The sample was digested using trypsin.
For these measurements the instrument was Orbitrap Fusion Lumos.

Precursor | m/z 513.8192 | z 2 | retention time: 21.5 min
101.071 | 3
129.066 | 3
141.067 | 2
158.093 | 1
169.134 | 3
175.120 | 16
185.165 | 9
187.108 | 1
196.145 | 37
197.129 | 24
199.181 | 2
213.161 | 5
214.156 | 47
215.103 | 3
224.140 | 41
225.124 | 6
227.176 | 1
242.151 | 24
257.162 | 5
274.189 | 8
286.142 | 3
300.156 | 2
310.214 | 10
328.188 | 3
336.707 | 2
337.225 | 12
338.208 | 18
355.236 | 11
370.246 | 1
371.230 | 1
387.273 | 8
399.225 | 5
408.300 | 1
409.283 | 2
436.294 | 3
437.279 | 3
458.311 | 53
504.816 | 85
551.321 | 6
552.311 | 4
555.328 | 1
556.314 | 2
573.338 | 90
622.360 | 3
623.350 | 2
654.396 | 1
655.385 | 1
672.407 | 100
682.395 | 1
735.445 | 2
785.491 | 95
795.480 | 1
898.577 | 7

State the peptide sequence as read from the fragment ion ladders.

For precursor m/z 513.8192 and charge 2+: neutral mass 1025.624 Da.

y series, read from the C-terminus, beginning at water plus a proton (19.018):
y1 175.120: +156.102 = R
y2 274.189: +99.069 = V
y3 387.273: +113.084 = L/I
y4 458.311: +71.038 = A
y5 573.338: +115.027 = D
y6 672.407: +99.069 = V
y7 785.491: +113.084 = L/I
y8 898.577: +113.086 = L/I
Subtract the last y ion from the whole peptide (MH+): 128.05 = Q

Series: b; read from: N-terminus; start: a proton (1.007):
b2 242.151: +241.144 = a gap consistent with L/I + Q
b3 355.236: +113.085 = L/I

The matching sequence is QLIVDAIVR, which has a calculated mass of 1025.623 Da. The steps do not tell L from I, so the letters chosen there are not shown by the ladders.

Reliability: 99%
Marked peaks:
a1 101.07
y1-NH3 158.09
y1 175.12
int IV-CO 185.17
int VD-CO 187.11
int LI-CO 199.18
int IV 213.16
a2 214.16
int VD 215.10
b2-H2O 224.14
b2-NH3 225.12
int LI 227.18
b2 242.15
y2-NH3 257.16
y2 274.19
int VDA 286.14
int DAI 300.16
int IVD 328.19
y6++ 336.71
b3-H2O 337.23
b3-NH3 338.21
b3 355.24
y3-NH3 370.25
y3 387.27
int IVDA 399.23
b4-H2O 436.29
b4-NH3 437.28
y4 458.31
parent-H2O++ 504.82
b5-H2O 551.32
y5-H2O 555.33
y5-NH3 556.31
y5 573.34
b6-H2O 622.36
y6-H2O 654.40
y6-NH3 655.39
y6 672.41
b7-H2O 735.45
y7 785.49
y8 898.58